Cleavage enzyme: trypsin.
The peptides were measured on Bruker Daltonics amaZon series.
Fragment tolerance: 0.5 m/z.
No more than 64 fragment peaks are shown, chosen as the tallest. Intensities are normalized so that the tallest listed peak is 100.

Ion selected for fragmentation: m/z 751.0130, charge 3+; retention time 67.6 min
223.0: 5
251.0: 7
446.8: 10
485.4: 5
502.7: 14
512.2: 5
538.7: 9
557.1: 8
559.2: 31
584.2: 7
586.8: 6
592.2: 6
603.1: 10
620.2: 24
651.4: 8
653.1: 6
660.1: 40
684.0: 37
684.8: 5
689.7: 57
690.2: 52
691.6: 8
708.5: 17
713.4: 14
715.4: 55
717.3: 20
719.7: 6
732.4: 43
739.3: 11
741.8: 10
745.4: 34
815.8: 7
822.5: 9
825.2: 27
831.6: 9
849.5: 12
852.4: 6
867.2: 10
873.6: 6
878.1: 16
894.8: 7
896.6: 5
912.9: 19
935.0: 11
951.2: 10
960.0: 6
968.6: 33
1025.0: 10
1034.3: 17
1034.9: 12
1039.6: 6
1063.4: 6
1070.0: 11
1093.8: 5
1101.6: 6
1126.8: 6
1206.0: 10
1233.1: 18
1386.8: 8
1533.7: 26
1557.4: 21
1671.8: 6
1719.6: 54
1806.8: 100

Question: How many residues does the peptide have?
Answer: It contains 22 residues.

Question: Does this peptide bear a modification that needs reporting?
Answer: No, there is none to report.

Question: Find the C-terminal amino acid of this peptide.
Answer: Arginine, i.e. R.

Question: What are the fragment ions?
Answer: [(1806.8, "y18"), (689.7, "y20^3+"), (1719.6, "y17"), (660.1, "y13^2+"), (745.4, "parent-H2O^3+"), (968.6, "y19^2+"), (559.2, "y11^2+"), (825.2, "y16^2+"), (1533.7, "y15"), (717.3, "y14^2+"), (1034.3, "y20^2+"), (713.4, "y21^3+"), (502.7, "y10^2+"), (849.5, "y9-H2O"), (935.0, "b19^2+"), (1025.0, "y20-H2O^2+"), (867.2, "y9"), (603.1, "b6 or y18^3+"), (651.4, "y13-H2O^2+"), (894.8, "y18-H2O^2+"), (815.8, "y16-H2O^2+"), (592.2, "y5-NH3"), (512.2, "y4"), (223.0, "b4^2+")]

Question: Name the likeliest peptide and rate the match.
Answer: LAMESADTISDIHGGGSPEAHR [very high, 99%]

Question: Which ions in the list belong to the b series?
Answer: b4 and b19.

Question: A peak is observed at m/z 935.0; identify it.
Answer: m/z 935.0 is due to b19^2+, that is, the first 19 residues (LAMESADTISDIHGGGSPE), charge 2+.

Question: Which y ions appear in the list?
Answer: y4, y9, y10, y11, y13, y14, y15, y16, y17, y18, y19, y20 and y21.